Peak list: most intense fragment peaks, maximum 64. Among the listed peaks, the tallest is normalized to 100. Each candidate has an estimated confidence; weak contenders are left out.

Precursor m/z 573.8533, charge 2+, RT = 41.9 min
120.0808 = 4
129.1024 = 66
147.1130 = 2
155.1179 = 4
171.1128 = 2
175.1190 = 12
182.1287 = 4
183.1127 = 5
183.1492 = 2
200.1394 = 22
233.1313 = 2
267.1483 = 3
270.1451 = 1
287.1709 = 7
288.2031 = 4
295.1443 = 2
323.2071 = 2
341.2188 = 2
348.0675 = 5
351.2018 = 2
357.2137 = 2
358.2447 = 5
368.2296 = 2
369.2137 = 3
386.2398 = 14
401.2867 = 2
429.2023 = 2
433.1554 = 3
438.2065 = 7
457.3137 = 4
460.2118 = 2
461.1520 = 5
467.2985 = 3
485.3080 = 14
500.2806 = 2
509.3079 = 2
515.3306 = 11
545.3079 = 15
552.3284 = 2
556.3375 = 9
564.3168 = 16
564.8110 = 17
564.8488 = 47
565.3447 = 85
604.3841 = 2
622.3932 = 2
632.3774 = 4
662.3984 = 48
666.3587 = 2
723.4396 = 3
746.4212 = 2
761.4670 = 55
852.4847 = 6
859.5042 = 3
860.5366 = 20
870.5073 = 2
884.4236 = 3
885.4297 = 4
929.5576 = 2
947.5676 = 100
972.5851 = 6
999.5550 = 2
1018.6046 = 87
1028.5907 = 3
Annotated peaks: 175.1190 y1 +R; 288.2031 y2 +L; 401.2867 y3 +L; 515.3306 y4 +N; 662.3984 y5 +F; 761.4670 y6 +V; 860.5366 y7 +V; 947.5676 y8 +S; 1018.6046 y9 +A; 200.1394 b2 +KA; 287.1709 b3 +S; 386.2398 b4 +V; 485.3080 b5 +V; 632.3774 b6 +F; 746.4212 b7 +N; 859.5042 b8 +L; 972.5851 b9 +L; 929.5576 y8-H2O; 182.1287 b2-H2O; 183.1127 b2-NH3; 270.1451 b3-NH3; 368.2296 b4-H2O; 369.2137 b4-NH3; 467.2985 b5-H2O; 358.2447 a4; 457.3137 a5; 604.3841 a6; 564.8488 precursor-H2O++; 565.3447 precursor-NH3++; 341.2188 internal NLL; 357.2137 internal ASVV; 120.0808 immonium F
First choice: KASVVFNLLR - secure, 99%
Modified residues: none; Chemical formula: C53H91N15O13; Theoretical neutral mass: 1145.6921 Da; Precursor mass error: -0.0 ppm; Intensity explained: 74%; Bonds covered: 9 of 9; Precursor neutral mass: 1145.692 Da; Residues the ladder does not order: none

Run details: Peptide fragmentation: HCD. The sample consists of synthetic peptides.